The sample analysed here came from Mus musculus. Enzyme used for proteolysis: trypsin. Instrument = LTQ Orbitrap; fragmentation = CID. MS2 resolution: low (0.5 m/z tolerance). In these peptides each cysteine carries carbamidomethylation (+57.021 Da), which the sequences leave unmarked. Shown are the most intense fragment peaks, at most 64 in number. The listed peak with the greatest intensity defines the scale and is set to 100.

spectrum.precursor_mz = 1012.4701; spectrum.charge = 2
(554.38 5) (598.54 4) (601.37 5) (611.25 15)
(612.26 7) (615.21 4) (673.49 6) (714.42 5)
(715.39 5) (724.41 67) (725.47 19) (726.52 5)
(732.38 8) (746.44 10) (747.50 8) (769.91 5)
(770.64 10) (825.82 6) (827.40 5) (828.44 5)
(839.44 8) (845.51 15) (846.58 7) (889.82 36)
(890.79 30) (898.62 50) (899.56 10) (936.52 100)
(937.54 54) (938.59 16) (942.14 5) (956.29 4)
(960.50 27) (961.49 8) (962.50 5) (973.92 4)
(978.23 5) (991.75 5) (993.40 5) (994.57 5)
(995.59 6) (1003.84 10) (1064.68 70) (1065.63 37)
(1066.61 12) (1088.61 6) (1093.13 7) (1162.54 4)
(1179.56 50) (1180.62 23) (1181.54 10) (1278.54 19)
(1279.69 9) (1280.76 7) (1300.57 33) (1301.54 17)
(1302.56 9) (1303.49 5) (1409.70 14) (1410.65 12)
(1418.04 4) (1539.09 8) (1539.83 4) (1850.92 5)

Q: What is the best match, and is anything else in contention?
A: LDQEEMVDKPDIGSYER, 99%

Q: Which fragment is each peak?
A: y4 (554.38) | y5 (611.25) | y5+i (612.26) | b5 (615.21) | y6 (724.41) | y6+i (725.47) | b6 (746.44) | y13^2 (769.91) | b7-18 (827.40) | y7 (839.44) | b7 (845.51) | b7+i (846.58) | y15^2 (898.62) | y8 (936.52) | y8+i (937.54) | b8 (960.50) | b8+i (961.49) | precursor-18^2 (1003.84) | y9 (1064.68) | y9+i (1065.63) | b9 (1088.61) | y10-17 (1162.54) | y10 (1179.56) | y10+i (1180.62) | y11 (1278.54) | y11+i (1279.69) | b11 (1300.57) | b11+i (1301.54) | y12 (1409.70) | y12+i (1410.65) | b14-18 (1539.83)

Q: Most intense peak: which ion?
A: The peak at m/z 936.52 is the ion y8, which here means the last 8 residues (PDIGSYER), charge 1+.

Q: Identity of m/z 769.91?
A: Peak at m/z 769.91, assigned y13^2: the last 13 residues (EMVDKPDIGSYER), charge 2+.

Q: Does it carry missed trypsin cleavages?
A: Zero missed sites.

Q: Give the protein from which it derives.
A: DmX-like protein 2 (Dmxl2, Q8BPN8), residues 2105 to 2121.